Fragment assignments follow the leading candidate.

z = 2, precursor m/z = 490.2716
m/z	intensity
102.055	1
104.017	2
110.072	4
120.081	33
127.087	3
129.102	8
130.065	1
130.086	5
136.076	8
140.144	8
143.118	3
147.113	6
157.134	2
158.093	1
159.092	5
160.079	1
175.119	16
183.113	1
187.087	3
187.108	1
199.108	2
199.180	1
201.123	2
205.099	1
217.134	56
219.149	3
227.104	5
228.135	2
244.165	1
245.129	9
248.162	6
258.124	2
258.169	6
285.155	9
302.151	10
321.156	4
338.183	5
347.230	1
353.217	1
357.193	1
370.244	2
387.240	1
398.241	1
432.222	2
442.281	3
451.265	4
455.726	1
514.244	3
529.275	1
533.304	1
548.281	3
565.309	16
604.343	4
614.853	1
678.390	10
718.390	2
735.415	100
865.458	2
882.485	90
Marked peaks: 175.119 y1 +R | 338.183 y2 +Y | 451.265 y3 +I | 565.309 y4 +N | 678.390 y5 +L | 735.415 y6 +G | 882.485 y7 +F | 245.129 b2 +PF | 302.151 b3 +G | 529.275 b5 +LN | 158.093 y1-NH3 | 321.156 y2-NH3 | 548.281 y4-NH3 | 718.390 y6-NH3 | 865.458 y7-NH3 | 217.134 a2 | 205.099 int(FG) | 228.135 int(LN) | 285.155 int(GLN) | 398.241 int(GLNI) | 432.222 int(FGLN) | 120.081 imm F | 136.076 imm Y
Ranked matches:
- PFGLNIYR	99%
Elemental formula: C47H70N12O11; Theoretical neutral mass: 978.5287 Da; Intensity explained: 79%; Residues the ladder does not order: none

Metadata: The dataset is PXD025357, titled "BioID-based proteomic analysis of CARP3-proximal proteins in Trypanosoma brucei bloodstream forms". Sample origin: Trypanosoma brucei. Recorded for this sample: material: cells; time: bloodstream form. Digestion was done with trypsin. MS/MS acquired on Q Exactive. The peak lists were processed by MaxQuant, which moves fragments of known charge to their 1+ m/z.